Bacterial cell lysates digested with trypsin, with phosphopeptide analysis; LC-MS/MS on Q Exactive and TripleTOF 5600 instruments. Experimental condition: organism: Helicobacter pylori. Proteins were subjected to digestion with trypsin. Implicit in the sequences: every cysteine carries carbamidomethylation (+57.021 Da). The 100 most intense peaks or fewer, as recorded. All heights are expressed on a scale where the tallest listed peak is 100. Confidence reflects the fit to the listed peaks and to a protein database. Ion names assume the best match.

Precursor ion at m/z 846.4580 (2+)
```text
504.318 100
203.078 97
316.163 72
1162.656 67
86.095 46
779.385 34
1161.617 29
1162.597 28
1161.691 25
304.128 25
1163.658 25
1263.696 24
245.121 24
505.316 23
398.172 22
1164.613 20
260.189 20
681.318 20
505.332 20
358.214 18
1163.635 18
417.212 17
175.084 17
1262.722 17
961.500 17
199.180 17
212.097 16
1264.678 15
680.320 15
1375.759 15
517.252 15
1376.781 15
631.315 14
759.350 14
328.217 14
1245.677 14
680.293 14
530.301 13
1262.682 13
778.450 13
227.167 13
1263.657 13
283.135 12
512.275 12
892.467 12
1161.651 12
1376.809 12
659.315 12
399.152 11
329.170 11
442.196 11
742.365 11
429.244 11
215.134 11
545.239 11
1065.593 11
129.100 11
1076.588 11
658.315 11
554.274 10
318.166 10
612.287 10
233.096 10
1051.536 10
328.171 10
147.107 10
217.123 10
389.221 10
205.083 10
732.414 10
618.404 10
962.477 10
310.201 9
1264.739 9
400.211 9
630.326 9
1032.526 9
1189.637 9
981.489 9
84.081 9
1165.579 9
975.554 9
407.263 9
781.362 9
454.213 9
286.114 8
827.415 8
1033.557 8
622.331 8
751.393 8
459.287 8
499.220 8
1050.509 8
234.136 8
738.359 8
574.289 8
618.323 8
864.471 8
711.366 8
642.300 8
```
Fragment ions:
  147.107 y_1
  260.189 y_2
  407.263 y_3
  504.318 y_4
  1065.593 y_9
  1162.597 y_10
  1263.657 y_11
  1376.781 y_12
  203.078 b_2
  316.163 b_3
  429.244 b_4
  530.301 b_5
  742.365 b_7
  129.100 y_1-H2O
  1245.677 y_11-H2O
  512.275 b_5-H2O
  175.084 a_2
  328.217 int IIT
  84.081 K-NH3 immonium
  86.095 L/I immonium
  505.316 y_4+i
  1264.678 y_11+i
Rank 1: MAIITPN[Deamidated]ADFLPFLK
Estimated probability: 0.70
Also possible: MAIITPNADFLPFLK as its M+1 isotope (prob. 0.25)
Either deamidation, or the instrument picked a heavier isotope.
Measured neutral mass: 1690.901 Da